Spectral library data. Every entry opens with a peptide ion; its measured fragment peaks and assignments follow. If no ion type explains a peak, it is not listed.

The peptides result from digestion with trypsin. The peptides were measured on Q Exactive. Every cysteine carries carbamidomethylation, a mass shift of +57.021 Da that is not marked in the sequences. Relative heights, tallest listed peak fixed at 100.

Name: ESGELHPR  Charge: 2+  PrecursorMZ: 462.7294
102.0551; 25% [a1+]
110.0713; 53% [imm. H]
158.0919; 6% [y1-NH3+]
175.1186; 39% [y1+]
187.0710; 30% [internal-GE]
189.0864; 15% [a2+]
199.0710; 14% [b2-H2O+]
217.0815; 6% [b2+]
251.1490; 3% [internal-LH]
254.1599; 4% [y2-H2O+]
255.1441; 10% [y2-NH3+]
256.0942; 4% [b3-H2O+]
272.1713; 100% [y2+]
274.1015; 5% [b3+]
317.1738; 3% [y5-H2O++]
354.6910; 6% [y6++]
385.1347; 11% [b4-H2O+]
398.2089; 5% [y7++]
409.2297; 52% [y3+]
437.2158; 3% [internal-GELH]
453.7198; 20% [precursor-H2O++]
522.3137; 31% [y4+]
635.2827; 5% [b6-H2O+]
651.3561; 12% [y5+]
708.3789; 37% [y6+]
795.4098; 10% [y7+]
Estimated confidence: 99%

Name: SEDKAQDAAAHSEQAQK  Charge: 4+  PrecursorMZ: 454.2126
101.0711; 18% [imm. Q]
102.0552; 11% [imm. E]
110.0713; 56% [imm. H]
129.1021; 100% [y1-H2O+]
130.0860; 20% [y1-NH3+]
147.1122; 27% [y1+]
159.0763; 6% [internal-DA-CO]
187.0709; 5% [internal-DA]
189.0865; 50% [a2+]
199.0703; 6% [b2-H2O+]
200.1020; 12% [internal-AQ]
217.0824; 15% [b2+]
244.1285; 12% [internal-DK]
257.1604; 7% [y2-H2O+]
258.1064; 6% [internal-EQ]
258.1434; 14% [y2-NH3+]
275.1715; 3% [y2+]
315.1299; 7% [internal-AQD]
315.1656; 6% [internal-DKA]
405.1983; 3% [y7-H2O++]
414.2031; 18% [y7++]
443.2217; 3% [internal-DKAQ]
474.2645; 6% [y4+]
485.2417; 6% [y9++]
520.7585; 7% [y10++]
569.2613; 3% [y11-H2O++]
578.2676; 3% [y11++]
603.3131; 5% [y5+]
633.7934; 8% [y12-NH3++]
677.8173; 8% [y13++]
690.3411; 21% [y6+]
774.3242; 3% [b7+]
827.3995; 12% [y7+]
898.4297; 6% [y8+]
Estimated confidence: 99%

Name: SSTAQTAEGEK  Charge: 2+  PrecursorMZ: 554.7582
101.0710; 20% [imm. Q]
102.0550; 20% [imm. E]
129.1019; 20% [y1-H2O+]
130.0860; 18% [y1-NH3+]
145.0968; 36% [internal-TA-CO]
147.0759; 40% [a2+]
147.1123; 25% [y1+]
155.0809; 18% [internal-TA-H2O]
157.0601; 9% [b2-H2O+]
161.0919; 3% [internal-ST-CO]
171.0759; 8% [internal-ST-H2O]
173.0917; 30% [internal-TA]
175.0706; 25% [b2+]
189.0863; 3% [internal-ST]
200.1030; 10% [internal-AQ]
201.0859; 7% [internal-AE]
212.1023; 9% [internal-QT-H2O]
230.1128; 9% [internal-QT]
258.1075; 68% [b3-H2O+]
258.1438; 3% [y2-H2O+]
276.1181; 9% [b3+]
276.1533; 3% [y2+]
283.1395; 21% [internal-TAQ-H2O]
301.1503; 14% [internal-TAQ]
316.1118; 6% [internal-EGE]
329.1441; 19% [b4-H2O+]
333.1760; 57% [y3+]
347.1535; 3% [b4+]
372.6775; 17% [y7-H2O++]
408.1989; 4% [y8-H2O++]
444.2077; 13% [y4-H2O+]
458.7209; 22% [y9-H2O++]
462.2173; 32% [y4+]
533.2553; 41% [y5+]
616.2855; 7% [y6-H2O+]
634.3024; 100% [y6+]
744.3521; 21% [y7-H2O+]
745.3361; 58% [y7-NH3+]
762.3596; 54% [y7+]
815.3830; 8% [y8-H2O+]
816.3765; 7% [y8-NH3+]
833.3970; 76% [y8+]
917.4191; 4% [y9-NH3+]
934.4434; 33% [y9+]
Estimated confidence: 99%

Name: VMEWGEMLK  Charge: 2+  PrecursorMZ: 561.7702
102.0554; 4% [imm. E]
104.0530; 26% [imm. M]
129.1023; 14% [y1-H2O+]
130.0862; 10% [y1-NH3+]
147.1127; 19% [y1+]
159.0912; 12% [imm. W]
187.0715; 20% [internal-GE]
203.1212; 100% [a2+]
231.1160; 21% [b2+]
233.0950; 7% [internal-ME-CO]
260.1966; 12% [y2+]
261.0909; 13% [internal-ME]
298.1179; 8% [internal-EW-H2O]
316.1300; 3% [internal-EW]
318.1116; 17% [internal-GEM]
355.1410; 3% [internal-EWG-H2O]
360.1601; 3% [b3+]
373.1508; 13% [internal-EWG]
391.2366; 18% [y3+]
431.1937; 4% [internal-GEML]
502.1938; 4% [internal-EWGE]
504.1898; 3% [internal-MEWG]
520.2758; 3% [y4+]
577.3022; 27% [y5+]
763.3792; 29% [y6+]
874.4130; 12% [y7-H2O+]
892.4220; 35% [y7+]
1023.4578; 12% [y8+]
Estimated confidence: 99%

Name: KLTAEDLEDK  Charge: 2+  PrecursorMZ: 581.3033
101.1077; 4% [a1+]
102.0550; 3% [imm. E]
129.1021; 100% [y1-H2O+]
130.0857; 14% [y1-NH3+]
147.1123; 30% [y1+]
224.1743; 3% [b2-H2O+]
225.1591; 4% [b2-NH3+]
242.1851; 10% [b2+]
262.1384; 26% [y2+]
316.1139; 5% [internal-AED]
343.2336; 3% [b3+]
358.1605; 3% [internal-EDL]
373.1704; 6% [y3-H2O+]
391.1823; 6% [y3+]
417.1605; 6% [internal-TAED]
504.2661; 11% [y4+]
619.2910; 5% [y5+]
658.3367; 3% [b6+]
748.3342; 5% [y6+]
819.3716; 11% [y7+]
920.4179; 44% [y8+]
1033.5090; 19% [y9+]
Estimated confidence: 99%